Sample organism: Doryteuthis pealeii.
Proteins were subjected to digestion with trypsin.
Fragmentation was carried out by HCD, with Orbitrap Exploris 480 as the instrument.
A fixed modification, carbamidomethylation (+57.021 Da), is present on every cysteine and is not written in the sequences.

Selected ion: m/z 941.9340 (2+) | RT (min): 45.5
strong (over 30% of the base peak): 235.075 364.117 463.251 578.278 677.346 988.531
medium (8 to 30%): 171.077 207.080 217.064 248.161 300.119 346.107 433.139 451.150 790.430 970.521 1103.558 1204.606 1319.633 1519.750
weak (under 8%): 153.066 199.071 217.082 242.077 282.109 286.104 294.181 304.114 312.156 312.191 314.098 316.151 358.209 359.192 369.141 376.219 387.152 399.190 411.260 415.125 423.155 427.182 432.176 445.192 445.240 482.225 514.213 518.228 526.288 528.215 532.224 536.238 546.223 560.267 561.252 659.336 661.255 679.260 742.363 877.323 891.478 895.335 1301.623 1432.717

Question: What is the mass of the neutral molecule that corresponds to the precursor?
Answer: It is 1881.853 Da, since (m/z − 1.00728) × 2 gives that value.

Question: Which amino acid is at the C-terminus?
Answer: That is lysine (K).

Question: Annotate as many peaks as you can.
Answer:
248.161,y2 +TK
376.219,y3 +Q
463.251,y4 +S
578.278,y5 +N[Deamidated]
677.346,y6 +V
790.430,y7 +L
891.478,y8 +T
988.531,y9 +P
1103.558,y10 +D
1204.606,y11 +T
1319.633,y12 +D
1432.717,y13 +L
1519.750,y14 +S
235.075,b2 +M[Oxidation]S
364.117,b3 +E
451.150,b4 +S
679.260,b6 +LD
895.335,b8 +TD
358.209,y3-H2O
359.192,y3-NH3
445.240,y4-H2O
560.267,y5-H2O
561.252,y5-NH3
659.336,y6-H2O
970.521,y9-H2O
1301.623,y12-H2O
171.077,b2-CH4SO
217.064,b2-H2O
300.119,b3-CH4SO
346.107,b3-H2O
387.152,b4-CH4SO
433.139,b4-H2O
546.223,b5-H2O
661.255,b6-H2O
877.323,b8-H2O
207.080,a2
423.155,a4
199.071,int(SE-H2O)
217.082,int(SE)
286.104,int(SES-H2O)
294.181,int(PTL-H2O)
304.114,int(SES)
312.191,int(PTL)
316.151,int(SLD)
411.260,int(PTLV)
432.176,int(N[Deamidated]SQT)
445.192,int(ESLD)
526.288,int(PTLVN[Deamidated])

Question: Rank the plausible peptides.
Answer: {"M[Oxidation]SESLDTDPTLVN[Deamidated]SQTK": "secure, 99%"}

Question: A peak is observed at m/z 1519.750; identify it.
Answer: The m/z 1519.750 peak is y14, meaning the last 14 residues (SLDTDPTLVNSQTK), charge 1+.

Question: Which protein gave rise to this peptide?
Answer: Rab3 (Q25389), residues 186 to 202 (shared; other genes: 1).